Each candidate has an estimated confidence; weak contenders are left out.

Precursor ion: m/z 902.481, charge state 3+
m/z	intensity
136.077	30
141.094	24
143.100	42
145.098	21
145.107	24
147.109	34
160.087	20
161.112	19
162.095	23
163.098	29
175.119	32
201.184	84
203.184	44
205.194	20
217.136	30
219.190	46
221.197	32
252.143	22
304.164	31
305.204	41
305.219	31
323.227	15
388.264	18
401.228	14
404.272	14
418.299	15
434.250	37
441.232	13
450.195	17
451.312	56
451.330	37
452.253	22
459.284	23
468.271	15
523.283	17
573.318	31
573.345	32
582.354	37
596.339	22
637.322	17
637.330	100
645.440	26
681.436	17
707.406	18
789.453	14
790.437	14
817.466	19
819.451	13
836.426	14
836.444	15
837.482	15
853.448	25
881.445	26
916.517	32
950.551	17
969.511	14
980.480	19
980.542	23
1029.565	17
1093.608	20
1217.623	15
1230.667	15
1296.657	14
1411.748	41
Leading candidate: [+304.2054]-M[+15.9949]ANPFVIGSGPPGTNYTVMK[+304.2054] [high, 90%]
Modifications: an iTRAQ 8-plex tag on the N-terminus, oxidation on M1 and an iTRAQ 8-plex tag on K20; Formula: C107[13C]14H193N29[15N]2O34S2; Monoisotopic mass: 2704.4178 Da; Intensity explained: 27%; Bond coverage: 9 of 19; Precursor neutral mass: 2704.421 Da
Marked peaks: 451.312 y1 | 582.354 y2 | 681.436 y3 | 1411.748 y10 | 452.253 b1 | 523.283 b2 | 637.330 b3 | 881.445 b5 | 1093.608 b7 | 459.284 b2-CH4SO | 916.517 b6-CH4SO | 1230.667 b10-CH4SO | 853.448 a5 | 136.077 immonium Y

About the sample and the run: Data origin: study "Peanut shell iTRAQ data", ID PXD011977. The sample is from Arachis hypogaea. Sample details: run type: fraction series; material: shell; extract: high-pH reversed-phase peptide fraction; itraq channels: mixed treatment conditions. Proteins were subjected to digestion with trypsin. The instrument in this experiment was TripleTOF 5600.